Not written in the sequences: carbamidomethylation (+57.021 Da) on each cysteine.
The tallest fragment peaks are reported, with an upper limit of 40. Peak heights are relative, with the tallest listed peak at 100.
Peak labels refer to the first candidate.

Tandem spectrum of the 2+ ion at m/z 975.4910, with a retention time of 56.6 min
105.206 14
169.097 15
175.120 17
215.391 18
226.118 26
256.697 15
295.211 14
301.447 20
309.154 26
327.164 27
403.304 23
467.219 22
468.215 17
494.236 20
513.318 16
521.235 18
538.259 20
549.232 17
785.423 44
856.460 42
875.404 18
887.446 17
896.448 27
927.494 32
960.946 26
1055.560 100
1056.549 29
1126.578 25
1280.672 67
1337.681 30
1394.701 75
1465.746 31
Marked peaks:
ion	m/z
y1	175.120
y5	513.318
y9	785.423
y10	856.460
y11	927.494
y13	1055.560
y14	1126.578
y16	1280.672
y17	1337.681
y18	1394.701
y19	1465.746
y23^2	896.448
b4	327.164
y23-18^2	887.446
b4-18	309.154
b6-18	467.219
b7-18	538.259
int. PA	169.097
int. PAG	226.118
Matches:
#1 ASPAGTAGGPGAGAAAGGTGPVAAR (confidence 99%)
PTMs: none
Formula: C80H132N28O29
Precursor mass error: -2.1 ppm
Backbone bonds with an ion: 13 of 24
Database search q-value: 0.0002
Protein: Transcription initiation factor TFIID subunit 10 (TAF10, A0A4X1SH41)
Residues: 43-67
Taxon: Sus scrofa
Measured neutral mass: 1948.967 Da

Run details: Species sampled: Sus scrofa domesticus. enzyme=trypsin. Instrument = Q Exactive HF; fragmentation = HCD.